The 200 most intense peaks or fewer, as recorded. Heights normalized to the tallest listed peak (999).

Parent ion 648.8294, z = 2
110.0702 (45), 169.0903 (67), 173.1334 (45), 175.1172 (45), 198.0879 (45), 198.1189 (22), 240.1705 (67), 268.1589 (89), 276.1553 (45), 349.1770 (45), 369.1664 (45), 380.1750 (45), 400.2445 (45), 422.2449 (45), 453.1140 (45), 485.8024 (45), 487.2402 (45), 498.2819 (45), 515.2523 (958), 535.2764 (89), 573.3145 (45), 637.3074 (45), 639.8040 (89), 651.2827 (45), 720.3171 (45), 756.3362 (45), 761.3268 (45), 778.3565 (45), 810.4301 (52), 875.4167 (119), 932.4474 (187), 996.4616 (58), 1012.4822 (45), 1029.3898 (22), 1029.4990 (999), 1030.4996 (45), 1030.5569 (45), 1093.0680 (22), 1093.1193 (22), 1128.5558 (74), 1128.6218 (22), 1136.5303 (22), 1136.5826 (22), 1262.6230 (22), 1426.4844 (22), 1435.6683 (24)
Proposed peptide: APVPGPQDSVSSR (confidence 0.99)
Chemical formula: C54H89N17O20
Intensity explained: 70%
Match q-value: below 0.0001
Source protein: Stomatin-like protein 2, mitochondrial (STOML2, A0A8D1LTP0)
Protein positions: 322-334
Taxon: Sus scrofa
Precursor neutral mass: 1295.644 Da
Order not fixed by the main ion series: A1-P2, Q7-D8, S9-V10
Peak annotations:
- y10, 1029.4990
- y10(2+), 515.2523
- y9, 932.4474
- y8, 875.4167
- b3, 268.1589
- y5, 535.2764
- y11, 1128.5558
- a3, 240.1705
- y1, 175.1172
- y3, 349.1770
- b5, 422.2449
- y7-NH3, 761.3268
- y7, 778.3565
- y10-NH3, 1012.4822
- y10 13C, 1030.4996

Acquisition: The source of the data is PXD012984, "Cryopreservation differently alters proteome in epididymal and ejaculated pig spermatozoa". The analysed material came from Sus scrofa domesticus. Experimental condition: material: spermatozoa. Peptides were produced with trypsin as the protease. These spectra were measured on TripleTOF 5600.